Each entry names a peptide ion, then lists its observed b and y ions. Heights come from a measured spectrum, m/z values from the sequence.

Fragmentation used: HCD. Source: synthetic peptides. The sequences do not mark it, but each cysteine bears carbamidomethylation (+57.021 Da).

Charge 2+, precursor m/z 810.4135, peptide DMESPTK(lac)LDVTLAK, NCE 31
    147.113 0.225 = y1
    218.150 0.277 = y2
    247.075 1.000 = b2
    331.234 0.134 = y3
    376.117 0.414 = b3
    432.282 0.274 = y4
    463.149 0.118 = b4
    480.292 0.039 = y8 2+
    530.816 0.056 = y9 2+
    531.350 0.217 = y5
    560.202 0.012 = b5
    579.342 0.917 = y10 2+
    622.858 0.185 = y11 2+
    645.300 0.008 = b11 2+
    646.377 0.288 = y6
    661.250 0.004 = b6
    759.461 0.349 = y7
    861.366 0.015 = b7
    959.577 0.154 = y8
    1060.625 0.130 = y9
    1157.678 0.660 = y10
    1188.545 0.007 = b10
    1244.710 0.288 = y11
    1373.752 0.079 = y12
    1473.714 0.003 = b13

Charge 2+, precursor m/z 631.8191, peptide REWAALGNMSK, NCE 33
    147.113 0.703 = y1
    234.145 0.586 = y2
    365.185 0.196 = y3
    449.730 0.072 = b8 2+
    479.228 0.052 = y4
    536.250 0.145 = y5
    543.267 0.118 = b4
    614.305 0.556 = b5
    720.371 0.077 = y7
    727.389 0.422 = b6
    784.410 0.406 = b7
    898.453 1.000 = b8
    977.487 0.055 = y9
    1029.493 0.279 = b9
    1116.526 0.281 = b10

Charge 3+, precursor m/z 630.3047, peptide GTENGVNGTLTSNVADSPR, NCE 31
    159.076 0.033 = b2
    175.119 0.330 = y1
    272.172 0.082 = y2
    288.119 0.087 = b3
    359.204 0.320 = y3
    379.693 0.067 = y7 2+
    402.162 0.086 = b4
    473.733 0.032 = y9 2+
    474.231 0.240 = y4
    545.268 1.000 = y5
    580.799 0.041 = y11 2+
    644.336 0.292 = y6
    758.379 0.145 = y7
    845.411 0.161 = y8
    946.459 0.179 = y9
    1059.543 0.108 = y10

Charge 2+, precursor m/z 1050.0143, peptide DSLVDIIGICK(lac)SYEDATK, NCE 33
    147.113 0.483 = y1
    203.066 0.297 = b2
    248.160 0.522 = y2
    316.150 1.000 = b3
    319.198 0.224 = y3
    415.219 0.470 = b4
    434.225 0.331 = y4
    530.246 0.840 = b5
    563.267 0.312 = y5
    643.330 0.253 = b6
    726.330 0.304 = y6
    813.362 0.657 = y7
    813.435 0.147 = b8
    1013.479 0.362 = y8
    1343.615 0.251 = y11

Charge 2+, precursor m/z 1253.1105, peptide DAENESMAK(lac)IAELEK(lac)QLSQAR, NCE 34
    175.119 0.466 = y1
    187.071 0.199 = b2
    246.156 0.229 = y2
    316.114 0.162 = b3
    374.215 0.185 = y3
    430.157 0.118 = b4
    461.247 0.564 = y4
    559.199 0.137 = b5
    574.331 0.287 = y5
    646.231 0.106 = b6
    702.389 0.345 = y6
    848.309 0.073 = b8
    902.505 0.566 = y7
    1031.548 0.355 = y8
    1048.425 0.055 = b9
    1144.632 0.452 = y9
    1273.675 0.419 = y10
    1344.712 1.000 = y11
    1457.796 0.557 = y12
    1657.912 0.220 = y13
    1728.949 0.119 = y14
    1859.990 0.056 = y15

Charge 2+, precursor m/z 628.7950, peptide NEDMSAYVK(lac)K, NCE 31
    147.113 1.000 = y1
    244.093 0.797 = b2
    347.229 0.455 = y2
    359.120 0.279 = b3
    384.219 0.048 = y6 2+
    446.297 0.201 = y3
    490.160 0.023 = b4
    577.192 0.024 = b5
    609.361 0.318 = y4
    680.398 0.124 = y5
    767.430 0.441 = y6
    898.470 0.186 = y7
    1013.497 0.419 = y8
    1142.540 0.004 = y9

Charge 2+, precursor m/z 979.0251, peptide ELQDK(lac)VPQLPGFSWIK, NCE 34
    147.113 0.085 = y1
    243.134 0.050 = b2
    260.197 0.043 = y2
    371.193 0.044 = b3
    446.276 0.036 = y3
    486.219 0.061 = b4
    533.308 0.083 = y4
    636.361 0.030 = y11 2+
    639.340 0.020 = b11 2+
    680.377 0.033 = y5
    686.336 0.111 = b5
    737.398 0.025 = y6
    785.404 0.032 = b6
    834.451 0.727 = y7
    947.535 0.128 = y8
    1075.594 0.022 = y9
    1172.646 1.000 = y10
    1271.715 0.113 = y11

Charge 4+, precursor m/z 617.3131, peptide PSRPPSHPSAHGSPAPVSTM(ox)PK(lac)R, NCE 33
    175.119 0.127 = y1
    236.648 0.036 = y3 2+
    341.193 0.050 = b3
    384.528 0.044 = b11 3+
    403.535 0.044 = b12 3+
    432.546 0.134 = b13 3+
    464.897 0.079 = b14 3+
    472.288 0.499 = y3
    488.576 0.204 = b15 3+
    502.266 0.122 = y8 2+
    520.927 0.051 = b16 3+
    553.950 0.038 = b17 3+
    576.289 0.088 = b11 2+
    604.800 0.058 = b12 2+
    619.323 0.073 = y4
    622.331 0.038 = b6
    648.316 0.396 = b13 2+
    720.371 0.080 = y5
    732.361 1.000 = b15 2+
    759.390 0.200 = b7
    807.403 0.416 = y6
    830.421 0.074 = b17 2+
    906.471 0.111 = y7
    1003.524 0.165 = y8
    1014.512 0.030 = b10

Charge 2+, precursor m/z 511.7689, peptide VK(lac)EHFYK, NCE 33
    147.113 0.448 = y1
    300.192 0.354 = b2
    310.176 0.334 = y2
    429.234 0.146 = b3
    457.245 0.431 = y3
    462.235 0.640 = y6 2+
    566.293 0.332 = b4
    594.303 0.414 = y4
    713.362 0.228 = b5
    723.346 0.853 = y5
    876.425 0.146 = b6
    923.462 1.000 = y6